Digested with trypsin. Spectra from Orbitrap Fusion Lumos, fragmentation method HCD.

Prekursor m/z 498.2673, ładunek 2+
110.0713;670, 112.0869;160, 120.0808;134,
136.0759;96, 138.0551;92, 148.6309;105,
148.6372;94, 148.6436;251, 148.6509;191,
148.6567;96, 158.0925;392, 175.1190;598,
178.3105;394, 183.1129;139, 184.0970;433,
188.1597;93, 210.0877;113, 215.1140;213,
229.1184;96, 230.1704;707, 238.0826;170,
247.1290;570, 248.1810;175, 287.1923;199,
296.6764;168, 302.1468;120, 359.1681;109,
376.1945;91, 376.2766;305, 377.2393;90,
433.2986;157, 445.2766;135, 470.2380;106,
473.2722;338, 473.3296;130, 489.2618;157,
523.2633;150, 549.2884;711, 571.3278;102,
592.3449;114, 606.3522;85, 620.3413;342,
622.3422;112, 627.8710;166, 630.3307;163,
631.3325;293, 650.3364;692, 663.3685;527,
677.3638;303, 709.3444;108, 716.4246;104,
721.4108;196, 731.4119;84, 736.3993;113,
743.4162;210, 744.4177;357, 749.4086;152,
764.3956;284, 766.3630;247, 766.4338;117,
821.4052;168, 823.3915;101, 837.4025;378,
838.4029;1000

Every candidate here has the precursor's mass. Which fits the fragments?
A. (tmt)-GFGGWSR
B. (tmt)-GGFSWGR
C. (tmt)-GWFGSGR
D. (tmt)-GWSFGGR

Final answer: C, (tmt)-GWFGSGR. For the b and y ions, the match counts are 4 for A, 5 for B, 9 for C and 7 for D.

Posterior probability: 99%
Interpreted peaks: 112.0869: R-17 immonium, 120.0808: F immonium, 158.0925: y1-17, 175.1190: y1, 215.1140: y2-17, 230.1704: tag ion, 287.1923: b1, 302.1468: y3-17, 359.1681: y4-17, 376.1945: y4, 445.2766: a2, 473.2722: b2, 489.2618: precursor-18^2, 523.2633: y5, 592.3449: a3, 620.3413: b3, 677.3638: b4, 709.3444: y6, 736.3993: a5, 764.3956: b5